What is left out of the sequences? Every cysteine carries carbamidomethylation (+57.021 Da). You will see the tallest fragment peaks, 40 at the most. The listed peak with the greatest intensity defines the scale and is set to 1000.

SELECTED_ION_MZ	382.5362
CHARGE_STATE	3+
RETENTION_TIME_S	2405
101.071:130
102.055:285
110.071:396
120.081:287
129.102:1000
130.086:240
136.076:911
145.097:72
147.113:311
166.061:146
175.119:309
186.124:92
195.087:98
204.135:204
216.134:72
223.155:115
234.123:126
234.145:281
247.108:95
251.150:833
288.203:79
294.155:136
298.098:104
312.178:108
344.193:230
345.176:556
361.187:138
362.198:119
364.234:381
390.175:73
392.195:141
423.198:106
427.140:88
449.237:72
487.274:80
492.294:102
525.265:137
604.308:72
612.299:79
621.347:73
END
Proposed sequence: LHLQEYQSK
Reliability: 99%
Molecular formula: C51H80N14O16; Theoretical neutral mass: 1144.5877 Da; Mass error: -0.8 ppm; Share of listed intensity explained: 68%; Backbone bonds with an ion: 6 of 8; From protein: Succinate--CoA ligase [GDP-forming] subunit beta, mitochondrial (DPMN_121288, A0A9D4GLT5); Protein positions: 30-38; Neutral mass: 1144.587 Da
Marked peaks: 147.11 y1 +K, 234.15 y2 +S, 525.27 y4 +YQ, 251.15 b2 +LH, 364.23 b3 +L, 492.29 b4 +Q, 129.10 y1-H2O, 130.09 y1-NH3, 216.13 y2-H2O, 344.19 y3-H2O, 345.18 y3-NH3, 604.31 b5-NH3, 223.16 a2, 101.07 Q immonium, 102.06 E immonium, 110.07 H immonium, 136.08 Y immonium

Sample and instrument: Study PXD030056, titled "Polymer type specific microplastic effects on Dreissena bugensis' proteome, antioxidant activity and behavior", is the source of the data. Origin (species): Dreissena rostriformis bugensis. The protease here was trypsin. Tandem mass spectra were obtained on Q Exactive HF-X.